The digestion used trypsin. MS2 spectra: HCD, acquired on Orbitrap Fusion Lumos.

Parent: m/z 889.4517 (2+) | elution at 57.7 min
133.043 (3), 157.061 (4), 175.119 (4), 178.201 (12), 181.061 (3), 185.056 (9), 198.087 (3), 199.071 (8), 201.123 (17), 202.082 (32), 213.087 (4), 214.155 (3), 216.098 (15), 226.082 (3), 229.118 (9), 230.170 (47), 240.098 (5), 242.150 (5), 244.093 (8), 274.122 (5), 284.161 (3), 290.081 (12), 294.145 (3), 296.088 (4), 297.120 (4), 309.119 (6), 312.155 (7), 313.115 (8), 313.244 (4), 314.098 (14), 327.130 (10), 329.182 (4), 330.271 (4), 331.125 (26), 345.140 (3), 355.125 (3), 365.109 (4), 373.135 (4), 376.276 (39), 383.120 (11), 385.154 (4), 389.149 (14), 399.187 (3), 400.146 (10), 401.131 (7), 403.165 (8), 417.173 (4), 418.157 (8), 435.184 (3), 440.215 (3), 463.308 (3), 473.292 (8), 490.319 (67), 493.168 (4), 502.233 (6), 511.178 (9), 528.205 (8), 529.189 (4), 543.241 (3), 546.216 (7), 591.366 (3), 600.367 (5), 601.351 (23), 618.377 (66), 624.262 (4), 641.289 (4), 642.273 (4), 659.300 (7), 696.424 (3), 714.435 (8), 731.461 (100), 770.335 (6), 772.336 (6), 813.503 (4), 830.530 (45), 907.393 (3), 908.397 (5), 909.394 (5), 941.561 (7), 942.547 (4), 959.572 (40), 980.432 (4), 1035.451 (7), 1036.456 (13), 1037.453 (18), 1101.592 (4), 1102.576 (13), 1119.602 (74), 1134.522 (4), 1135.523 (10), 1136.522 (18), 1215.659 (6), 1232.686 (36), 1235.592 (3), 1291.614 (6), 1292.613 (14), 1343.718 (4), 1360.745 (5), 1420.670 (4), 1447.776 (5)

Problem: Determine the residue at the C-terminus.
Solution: It is lysine (K).

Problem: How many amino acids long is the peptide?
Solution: 13 amino acid residues.

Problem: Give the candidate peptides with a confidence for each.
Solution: SNESQLC[+57.0215]EVLQNK[+229.1629]
Probability correct: 0.99

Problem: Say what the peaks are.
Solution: y(1) +K[+229.1629] (376.276), y(2) +N (490.319), y(3) +Q (618.377), y(4) +L (731.461), y(5) +V (830.530), y(6) +E (959.572), y(7) +C[+57.0215] (1119.602), y(8) +L (1232.686), y(9) +Q (1360.745), y(10) +S (1447.776), b(2) +SN (202.082), b(3) +E (331.125), b(4) +S (418.157), b(5) +Q (546.216), b(6) +L (659.300), y(2)-NH3 (473.292), y(3)-H2O (600.367), y(3)-NH3 (601.351), y(4)-NH3 (714.435), y(5)-NH3 (813.503), y(6)-H2O (941.561), y(6)-NH3 (942.547), y(7)-H2O (1101.592), y(7)-NH3 (1102.576), y(8)-NH3 (1215.659), y(9)-NH3 (1343.718), b(2)-NH3 (185.056), b(3)-H2O (313.115), b(3)-NH3 (314.098), b(4)-H2O (400.146), b(4)-NH3 (401.131), b(5)-H2O (528.205), b(5)-NH3 (529.189), b(6)-H2O (641.289), b(6)-NH3 (642.273), internal SQ-H2O (198.087), internal EV-CO (201.123), internal QL-CO (214.155), internal SQ (216.098), internal NE-H2O (226.082), internal EV (229.118), internal QL (242.150), internal NE (244.093), internal LC[+57.0215] (274.122), internal C[+57.0215]E (290.081), internal ESQ-H2O (327.130), internal SQL (329.182), internal ESQ (345.140), internal LC[+57.0215]E-H2O (385.154), internal C[+57.0215]EV (389.149), internal LC[+57.0215]E (403.165), internal LC[+57.0215]EV (502.233), immonium C(cam) (133.043), intact tag (230.170)

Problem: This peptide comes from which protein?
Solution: Protein mono-ADP-ribosyltransferase PARP9 (Parp9, Q8CAS9), residues 77 to 89.

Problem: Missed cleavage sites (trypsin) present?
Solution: Zero missed sites.

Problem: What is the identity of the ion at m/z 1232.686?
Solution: m/z 1232.686 = y(8); the last 8 residues (LCEVLQNK), charge 1+.

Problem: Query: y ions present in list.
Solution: y1, y2, y3, y4, y5, y6, y7, y8, y9 and y10.